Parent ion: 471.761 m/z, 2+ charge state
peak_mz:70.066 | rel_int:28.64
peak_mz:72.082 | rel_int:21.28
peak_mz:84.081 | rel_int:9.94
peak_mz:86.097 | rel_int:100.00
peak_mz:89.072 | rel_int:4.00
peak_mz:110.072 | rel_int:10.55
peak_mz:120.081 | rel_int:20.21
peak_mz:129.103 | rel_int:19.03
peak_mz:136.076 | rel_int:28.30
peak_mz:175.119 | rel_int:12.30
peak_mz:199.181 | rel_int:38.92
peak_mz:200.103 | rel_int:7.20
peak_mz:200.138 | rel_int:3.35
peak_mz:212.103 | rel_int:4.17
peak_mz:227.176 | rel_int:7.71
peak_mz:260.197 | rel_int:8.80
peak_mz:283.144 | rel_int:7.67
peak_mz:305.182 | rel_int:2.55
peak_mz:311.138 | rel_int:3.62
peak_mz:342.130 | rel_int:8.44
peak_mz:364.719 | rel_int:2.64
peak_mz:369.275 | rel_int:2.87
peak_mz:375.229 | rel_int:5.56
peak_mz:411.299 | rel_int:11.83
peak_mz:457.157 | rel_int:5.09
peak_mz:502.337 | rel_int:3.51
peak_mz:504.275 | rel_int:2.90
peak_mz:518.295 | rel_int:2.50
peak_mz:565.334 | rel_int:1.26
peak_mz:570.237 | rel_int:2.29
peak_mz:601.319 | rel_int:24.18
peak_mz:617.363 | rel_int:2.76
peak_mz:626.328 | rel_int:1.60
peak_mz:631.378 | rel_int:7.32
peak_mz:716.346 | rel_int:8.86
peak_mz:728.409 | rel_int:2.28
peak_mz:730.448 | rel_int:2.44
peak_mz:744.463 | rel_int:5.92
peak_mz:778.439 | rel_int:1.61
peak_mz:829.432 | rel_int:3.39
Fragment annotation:
immonium L/I	86.10
a2	199.18
immonium P	70.07
y5	601.32
y1-H2O	129.10
immonium K-NH3	84.08
y6	716.35
y2	260.20
internal DPE	342.13
b2	227.18
y3	375.23
internal DPED	457.16
y7	829.43
Sequences that fit:
1. IIDPEDLK (0.98)
Theoretical neutral mass: 941.5070 Da
Explained intensity: 60%
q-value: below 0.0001
Neutral mass: 941.507 Da
Order taken from the database: P4-E5, L7-K8

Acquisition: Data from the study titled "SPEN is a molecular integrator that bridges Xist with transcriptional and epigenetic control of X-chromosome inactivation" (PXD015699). The sample was obtained from Mus musculus. Sample conditions: material: nuclear extract; extract: GFP-trap immunoprecipitate. Proteolysis was carried out with trypsin. Fragmentation was carried out by HCD, with Q Exactive HF-X as the instrument.